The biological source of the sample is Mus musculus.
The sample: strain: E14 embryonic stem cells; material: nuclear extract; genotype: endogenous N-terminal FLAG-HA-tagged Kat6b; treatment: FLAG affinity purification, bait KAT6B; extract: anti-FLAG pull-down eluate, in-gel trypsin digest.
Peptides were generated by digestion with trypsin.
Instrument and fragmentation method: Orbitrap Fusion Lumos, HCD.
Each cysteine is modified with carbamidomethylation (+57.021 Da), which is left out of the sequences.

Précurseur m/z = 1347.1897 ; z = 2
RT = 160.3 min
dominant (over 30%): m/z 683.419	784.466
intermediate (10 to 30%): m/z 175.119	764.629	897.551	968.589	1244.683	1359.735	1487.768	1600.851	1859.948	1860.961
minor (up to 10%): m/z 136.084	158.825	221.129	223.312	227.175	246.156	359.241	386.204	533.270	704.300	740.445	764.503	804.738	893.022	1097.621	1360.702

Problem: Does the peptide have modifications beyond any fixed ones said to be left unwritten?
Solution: The answer is no.

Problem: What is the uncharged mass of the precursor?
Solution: Subtract 1.00728 from the m/z and multiply the result by 2: 2692.365 Da.

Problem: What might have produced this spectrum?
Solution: ILGNTFGMCVLQDFEALTPNLLAR
Assignment confidence: 99%
Other possibilities: nothing close

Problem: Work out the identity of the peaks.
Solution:
y1	175.12
y2	246.16
y3	359.24
y6	683.42
y7	784.47
y8	897.55
y9	968.59
y10	1097.62
y11	1244.68
y12	1359.74
y13	1487.77
y14	1600.85
y16	1859.95
b2	227.18
int(LGNT)	386.20
y16 M+1	1860.96

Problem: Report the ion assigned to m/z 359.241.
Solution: That's y3 at m/z 359.241, in other words the last 3 residues (LAR), charge 1+.

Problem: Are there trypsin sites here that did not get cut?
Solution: Count: 0.